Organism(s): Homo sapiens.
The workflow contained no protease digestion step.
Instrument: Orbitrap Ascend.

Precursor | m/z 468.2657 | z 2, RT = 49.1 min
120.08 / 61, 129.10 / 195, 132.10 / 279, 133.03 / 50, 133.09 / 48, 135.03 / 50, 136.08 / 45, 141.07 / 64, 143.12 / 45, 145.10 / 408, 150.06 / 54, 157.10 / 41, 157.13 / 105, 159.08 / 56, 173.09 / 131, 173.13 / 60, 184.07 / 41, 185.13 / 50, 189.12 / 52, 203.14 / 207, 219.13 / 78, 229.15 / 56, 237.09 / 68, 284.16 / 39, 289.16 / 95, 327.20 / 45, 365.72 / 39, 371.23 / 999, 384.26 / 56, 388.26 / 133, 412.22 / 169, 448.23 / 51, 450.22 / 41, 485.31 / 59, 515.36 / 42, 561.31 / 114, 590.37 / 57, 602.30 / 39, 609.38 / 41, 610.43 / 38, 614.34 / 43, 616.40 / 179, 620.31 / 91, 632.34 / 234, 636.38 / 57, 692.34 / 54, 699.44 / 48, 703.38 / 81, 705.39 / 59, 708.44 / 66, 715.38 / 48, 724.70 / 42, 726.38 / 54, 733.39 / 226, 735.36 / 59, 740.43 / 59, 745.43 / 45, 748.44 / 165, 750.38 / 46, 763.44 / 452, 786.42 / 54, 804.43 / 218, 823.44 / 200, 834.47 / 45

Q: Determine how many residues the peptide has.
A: It contains 9 residues.

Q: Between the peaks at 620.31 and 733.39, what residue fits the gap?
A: Taking the difference yields 113.08, in agreement with leucine or isoleucine (L/I), residue mass 113.08.

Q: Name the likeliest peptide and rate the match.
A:
1. TAM(+15.99)TKALAL, probability 0.99

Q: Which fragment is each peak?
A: 132.10 is y1, 145.10 is a2, 173.09 is b2, 185.13 is y2-H2O, 203.14 is y2, 384.26 is internal KALA, 448.23 is internal AM(+15.99)TK, 515.36 is y5, 602.30 is b6-H2O, 616.40 is y6, 620.31 is b6, 699.44 is y7-CH4SO, 705.39 is a7, 715.38 is b7-H2O, 733.39 is b7, 740.43 is b8-CH4SO, 745.43 is y7-H2O, 763.44 is y7, 786.42 is b8-H2O, 804.43 is b8, 834.47 is y8

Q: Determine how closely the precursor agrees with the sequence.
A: Since the calculated m/z is 468.2652, the error works out to +1.2 ppm.

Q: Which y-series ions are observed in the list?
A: y1, y2, y5, y6, y7 and y8.

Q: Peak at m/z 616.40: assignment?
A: Ion y6 is the peak at m/z 616.40: the last 6 residues (TKALAL), charge 1+.

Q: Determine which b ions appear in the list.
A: b2, b6, b7 and b8.